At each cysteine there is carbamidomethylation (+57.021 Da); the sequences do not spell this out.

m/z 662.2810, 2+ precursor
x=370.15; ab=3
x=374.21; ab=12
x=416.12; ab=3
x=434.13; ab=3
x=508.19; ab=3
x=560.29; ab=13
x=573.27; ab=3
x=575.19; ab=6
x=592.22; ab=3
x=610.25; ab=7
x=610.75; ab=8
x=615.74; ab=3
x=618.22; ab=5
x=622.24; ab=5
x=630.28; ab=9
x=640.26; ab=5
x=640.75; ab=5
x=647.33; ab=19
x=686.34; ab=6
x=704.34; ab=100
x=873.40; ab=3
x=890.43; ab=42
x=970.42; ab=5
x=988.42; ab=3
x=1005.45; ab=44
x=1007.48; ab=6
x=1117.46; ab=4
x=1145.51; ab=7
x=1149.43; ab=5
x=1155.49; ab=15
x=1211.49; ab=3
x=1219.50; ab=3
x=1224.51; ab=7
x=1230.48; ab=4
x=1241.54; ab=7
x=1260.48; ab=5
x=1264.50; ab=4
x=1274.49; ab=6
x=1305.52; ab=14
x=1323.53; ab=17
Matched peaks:
  704.34 y6
  1005.45 y8
  890.43 y7
  647.33 y5
  560.29 y4
  374.21 y3
  630.28 parent-CH4SO++
  1145.51 y10-CH4SO
  686.34 y6-H2O
  1149.43 b10
  416.12 b4-H2O
  434.13 b4
  988.42 y8-NH3
  873.40 y7-NH3
Interpretation: NGM(+15.99)DWGSWAQR (confident, 99%)
Mods: oxidation on M3; Elemental formula: C56H78N18O18S; Calculated monoisotopic mass: 1322.5462 Da; Error: +0.9 ppm; Cleavages seen: 7 of 10; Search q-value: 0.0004; Order not shown by the fragments: N1-M3, A9-Q10

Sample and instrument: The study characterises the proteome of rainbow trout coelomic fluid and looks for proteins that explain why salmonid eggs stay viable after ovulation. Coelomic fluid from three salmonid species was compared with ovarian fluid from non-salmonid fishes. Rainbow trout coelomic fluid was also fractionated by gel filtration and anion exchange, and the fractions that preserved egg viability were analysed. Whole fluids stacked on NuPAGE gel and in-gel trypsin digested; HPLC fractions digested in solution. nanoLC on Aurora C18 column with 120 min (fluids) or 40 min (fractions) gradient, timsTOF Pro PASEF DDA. Enzyme used for proteolysis: trypsin. Recorded on timsTOF Pro.